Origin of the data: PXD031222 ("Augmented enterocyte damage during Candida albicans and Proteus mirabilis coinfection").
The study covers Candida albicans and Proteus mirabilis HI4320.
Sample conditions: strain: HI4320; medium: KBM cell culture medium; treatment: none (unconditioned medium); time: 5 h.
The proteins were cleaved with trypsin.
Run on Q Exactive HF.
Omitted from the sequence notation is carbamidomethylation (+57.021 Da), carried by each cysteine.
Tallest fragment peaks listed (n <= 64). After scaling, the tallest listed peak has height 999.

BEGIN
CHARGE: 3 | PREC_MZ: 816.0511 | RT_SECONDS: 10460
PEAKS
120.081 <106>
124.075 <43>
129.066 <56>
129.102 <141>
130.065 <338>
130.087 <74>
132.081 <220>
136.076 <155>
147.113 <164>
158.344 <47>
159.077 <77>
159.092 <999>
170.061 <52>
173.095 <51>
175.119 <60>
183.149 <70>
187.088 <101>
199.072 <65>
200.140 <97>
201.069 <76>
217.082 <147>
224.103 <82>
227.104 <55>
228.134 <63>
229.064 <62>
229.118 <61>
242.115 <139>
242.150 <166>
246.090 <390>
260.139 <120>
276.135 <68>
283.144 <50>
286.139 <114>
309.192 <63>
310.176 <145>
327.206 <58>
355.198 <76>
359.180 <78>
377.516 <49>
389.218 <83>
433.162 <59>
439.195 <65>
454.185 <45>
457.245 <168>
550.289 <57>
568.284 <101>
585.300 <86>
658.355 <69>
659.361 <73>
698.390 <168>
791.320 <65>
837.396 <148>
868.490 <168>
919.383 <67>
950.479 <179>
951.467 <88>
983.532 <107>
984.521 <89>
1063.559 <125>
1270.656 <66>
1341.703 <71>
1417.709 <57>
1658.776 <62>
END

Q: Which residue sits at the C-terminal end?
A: K, lysine.

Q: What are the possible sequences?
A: MNIDTDTQWATWDGILQFYK [99%]

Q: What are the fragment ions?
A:
147.113,y1
310.176,y2
457.245,y3
585.300,y4
698.390,y5
868.490,y7
983.532,y8
1270.656,y10
1341.703,y11
246.090,b2
359.180,b3
791.320,b7
919.383,b8
129.102,y1-H2O
130.087,y1-NH3
568.284,y4-NH3
229.064,b2-NH3
199.072,internal DT-H2O
200.140,internal NI-CO
217.082,internal DT
228.134,internal NI
229.118,internal ID
242.150,internal LQ
276.135,internal QF
286.139,internal DGI
389.218,internal LQF
439.195,internal QFY
120.081,imm(F)
136.076,imm(Y)
159.092,imm(W)